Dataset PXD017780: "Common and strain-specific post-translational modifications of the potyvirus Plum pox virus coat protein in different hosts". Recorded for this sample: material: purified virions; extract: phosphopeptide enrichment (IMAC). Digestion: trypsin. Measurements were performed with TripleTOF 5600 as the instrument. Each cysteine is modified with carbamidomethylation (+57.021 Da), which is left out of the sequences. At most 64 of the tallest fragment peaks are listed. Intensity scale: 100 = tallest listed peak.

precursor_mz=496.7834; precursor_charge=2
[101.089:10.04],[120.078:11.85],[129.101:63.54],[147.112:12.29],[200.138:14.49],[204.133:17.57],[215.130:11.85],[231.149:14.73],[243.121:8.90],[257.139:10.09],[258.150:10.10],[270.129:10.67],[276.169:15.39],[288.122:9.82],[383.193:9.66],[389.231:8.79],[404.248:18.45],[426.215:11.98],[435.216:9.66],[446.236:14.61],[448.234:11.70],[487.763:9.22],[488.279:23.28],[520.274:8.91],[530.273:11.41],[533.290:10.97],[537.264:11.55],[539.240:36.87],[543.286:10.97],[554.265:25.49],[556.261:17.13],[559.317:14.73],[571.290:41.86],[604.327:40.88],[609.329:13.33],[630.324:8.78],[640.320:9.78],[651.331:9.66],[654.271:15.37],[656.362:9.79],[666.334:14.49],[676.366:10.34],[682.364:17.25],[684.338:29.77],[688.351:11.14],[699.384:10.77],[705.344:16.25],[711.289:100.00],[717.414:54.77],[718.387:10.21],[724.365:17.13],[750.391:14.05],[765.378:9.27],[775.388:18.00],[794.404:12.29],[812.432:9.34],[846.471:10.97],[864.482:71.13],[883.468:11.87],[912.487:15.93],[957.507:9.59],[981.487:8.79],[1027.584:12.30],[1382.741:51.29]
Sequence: KFIAESIGK, 90%
Modified residues: none; Mass error: -18.1 ppm; Backbone bonds with an ion: 8 of 8; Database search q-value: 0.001; Precursor neutral mass: 991.552 Da; Order not fixed by the main ion series: none
Fragment ions: y(8) = 864.482 | y(1)-H2O = 129.101 | y(7) = 717.414 | y(6) = 604.327 | prec-NH3^2 = 488.279 | y(4) = 404.248 | y(2) = 204.133 | b(2) = 276.169 | y(1) = 147.112 | y(5) = 533.290 | b(8) = 846.471 | b(6) = 676.366